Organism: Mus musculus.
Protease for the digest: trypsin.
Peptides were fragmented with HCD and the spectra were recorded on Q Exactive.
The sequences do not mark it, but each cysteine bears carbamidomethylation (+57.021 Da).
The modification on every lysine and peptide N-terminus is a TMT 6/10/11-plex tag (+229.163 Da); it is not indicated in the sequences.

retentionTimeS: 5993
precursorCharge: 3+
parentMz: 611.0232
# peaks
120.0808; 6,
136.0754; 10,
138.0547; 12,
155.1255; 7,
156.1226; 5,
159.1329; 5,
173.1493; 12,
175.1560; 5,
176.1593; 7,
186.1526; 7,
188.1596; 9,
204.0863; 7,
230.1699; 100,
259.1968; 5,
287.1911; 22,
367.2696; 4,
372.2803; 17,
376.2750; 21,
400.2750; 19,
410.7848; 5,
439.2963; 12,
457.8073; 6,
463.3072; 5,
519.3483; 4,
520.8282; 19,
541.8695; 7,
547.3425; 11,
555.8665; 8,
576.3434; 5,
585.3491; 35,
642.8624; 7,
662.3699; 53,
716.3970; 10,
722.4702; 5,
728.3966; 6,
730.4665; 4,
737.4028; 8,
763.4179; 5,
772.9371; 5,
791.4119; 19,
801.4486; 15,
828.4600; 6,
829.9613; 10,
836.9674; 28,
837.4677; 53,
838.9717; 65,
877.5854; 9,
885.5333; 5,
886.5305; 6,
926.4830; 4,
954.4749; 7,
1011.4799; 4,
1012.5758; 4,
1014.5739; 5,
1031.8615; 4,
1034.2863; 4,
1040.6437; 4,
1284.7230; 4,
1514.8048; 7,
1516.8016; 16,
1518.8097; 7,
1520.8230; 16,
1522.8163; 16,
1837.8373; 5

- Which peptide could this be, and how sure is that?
  GLFDEYGSKK (confidence 99%)

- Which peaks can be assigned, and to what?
  230.1699 [cleaved tag], 662.3699 [b4], 585.3491 [y6++], 287.1911 [b1], 376.2750 [y1], 400.2750 [b2], 520.8282 [y5++], 791.4119 [b5], 372.2803 [a2], 439.2963 [y4++], 547.3425 [b3], 716.3970 [y8++], 136.0754 [immonium Y], 877.5854 [y4], 642.8624 [y7++], 954.4749 [b6], 728.3966 [b9++], 120.0808 [immonium F], 763.4179 [a5], 259.1968 [a1], 576.3434 [y6-H2O++], 772.9371 [y9++], 410.7848 [y3++], 1040.6437 [y5], 367.2696 [y2++], 1284.7230 [y7], 519.3483 [a3], 926.4830 [a6]